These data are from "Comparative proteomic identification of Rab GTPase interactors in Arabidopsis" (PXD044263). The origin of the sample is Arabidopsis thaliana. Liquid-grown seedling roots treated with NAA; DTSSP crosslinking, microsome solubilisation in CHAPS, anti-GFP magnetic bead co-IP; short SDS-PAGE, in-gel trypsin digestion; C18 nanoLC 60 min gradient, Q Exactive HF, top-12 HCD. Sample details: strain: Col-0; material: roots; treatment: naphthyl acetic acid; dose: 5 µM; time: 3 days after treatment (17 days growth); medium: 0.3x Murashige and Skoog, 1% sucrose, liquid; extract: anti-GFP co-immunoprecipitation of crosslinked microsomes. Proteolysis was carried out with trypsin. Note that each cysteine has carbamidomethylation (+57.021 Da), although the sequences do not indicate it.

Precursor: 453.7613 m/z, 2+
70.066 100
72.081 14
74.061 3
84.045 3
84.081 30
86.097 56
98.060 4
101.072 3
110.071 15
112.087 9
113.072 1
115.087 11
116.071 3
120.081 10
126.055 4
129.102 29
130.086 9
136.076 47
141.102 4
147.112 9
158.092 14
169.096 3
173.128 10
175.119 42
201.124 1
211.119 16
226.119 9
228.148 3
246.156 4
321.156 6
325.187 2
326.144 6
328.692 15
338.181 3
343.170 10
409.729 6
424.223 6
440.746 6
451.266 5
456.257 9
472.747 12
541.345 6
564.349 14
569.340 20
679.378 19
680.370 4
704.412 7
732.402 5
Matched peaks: 86.097 [L/I immonium], 112.087 [R-NH3 immonium], 136.076 [Y immonium], 158.092 [y1-NH3], 175.119 [y1], 211.119 [b2-NH3], 228.148 [b2], 321.156 [y2-NH3], 326.144 [b3-NH3], 338.181 [y2], 343.170 [b3], 409.729 [y6-NH3++], 451.266 [y3], 456.257 [b4], 541.345 [a5], 564.349 [y4], 569.340 [b5], 679.378 [y5], 704.412 [a6], 732.402 [b6]
Peptide matches:
1. ARDLLYR (99%)
Elemental formula: C40H67N13O11
Error: -0.3 ppm
Matched intensity: 48%
Measured neutral mass: 905.508 Da
Stretches of unproven order: A1-R2